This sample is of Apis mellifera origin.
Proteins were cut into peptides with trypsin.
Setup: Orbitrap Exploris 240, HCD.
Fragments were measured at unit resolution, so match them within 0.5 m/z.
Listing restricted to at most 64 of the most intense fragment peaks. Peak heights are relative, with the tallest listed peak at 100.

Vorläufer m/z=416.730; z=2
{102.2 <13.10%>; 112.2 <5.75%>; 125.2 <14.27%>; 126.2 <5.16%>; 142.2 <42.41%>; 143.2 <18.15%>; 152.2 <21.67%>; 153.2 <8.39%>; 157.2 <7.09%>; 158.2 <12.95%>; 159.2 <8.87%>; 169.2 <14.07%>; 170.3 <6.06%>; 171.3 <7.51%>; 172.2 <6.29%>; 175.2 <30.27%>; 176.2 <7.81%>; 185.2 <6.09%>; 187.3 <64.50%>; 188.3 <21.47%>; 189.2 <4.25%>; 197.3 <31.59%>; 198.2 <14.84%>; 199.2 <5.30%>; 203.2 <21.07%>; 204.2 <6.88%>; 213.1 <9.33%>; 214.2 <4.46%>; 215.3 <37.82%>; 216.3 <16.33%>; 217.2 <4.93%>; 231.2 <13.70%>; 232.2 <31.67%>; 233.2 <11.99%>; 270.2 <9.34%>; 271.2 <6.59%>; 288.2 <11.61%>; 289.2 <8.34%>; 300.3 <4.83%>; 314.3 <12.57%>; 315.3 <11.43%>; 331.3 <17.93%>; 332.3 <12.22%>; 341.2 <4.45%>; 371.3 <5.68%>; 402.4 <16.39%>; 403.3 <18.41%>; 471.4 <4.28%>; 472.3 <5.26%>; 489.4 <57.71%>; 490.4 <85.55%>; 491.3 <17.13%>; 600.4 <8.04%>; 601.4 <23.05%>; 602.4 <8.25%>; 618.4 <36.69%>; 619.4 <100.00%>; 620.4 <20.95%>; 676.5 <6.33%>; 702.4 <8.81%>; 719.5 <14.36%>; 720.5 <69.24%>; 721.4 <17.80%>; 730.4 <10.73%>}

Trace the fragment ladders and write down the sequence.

The precursor at m/z 416.730, charge 2+, has a neutral mass of 831.445 Da.

Take water plus a proton (19.018) as the start and read the y series from the C-terminus:
y1 175.2: +156.2 = R
y2 232.2: +57.0 = G
y3 331.3: +99.1 = V
y4 402.4: +71.1 = A
y5 489.4: +87.0 = S
y6 618.4: +129.0 = E
y7 719.5: +101.1 = T
MH+ - last y ion: 113.0 = L/I

Here is the b series, read from the N-terminus and starting from a proton (1.007):
b2 215.3: +214.3 = a gap that may be D + V, or L/I + T (this step gives no order)
b? 601.4: +386.1 = residues not identified by this step
End of the b ladder to MH+ - H2O: 213.0 = a gap that may be G + R, or N + V (this step gives no order)

So the match is LTESAVGR, and its mass works out to 831.445 Da. The masses do not tell L from I, so that choice is not read from the ladders.

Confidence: 0.99
Peak annotations: y1-H2O (157.2), y1-NH3 (158.2), y1 (175.2), a2 (187.3), b2-H2O (197.3), b2 (215.3), y2 (232.2), y3-NH3 (314.3), y3 (331.3), y4 (402.4), a4 (403.3), y5-H2O (471.4), y5-NH3 (472.3), y5 (489.4), y6-H2O (600.4), b6 (601.4), b6 isotope (602.4), y6 (618.4), y7-NH3 (702.4), y7 (719.5)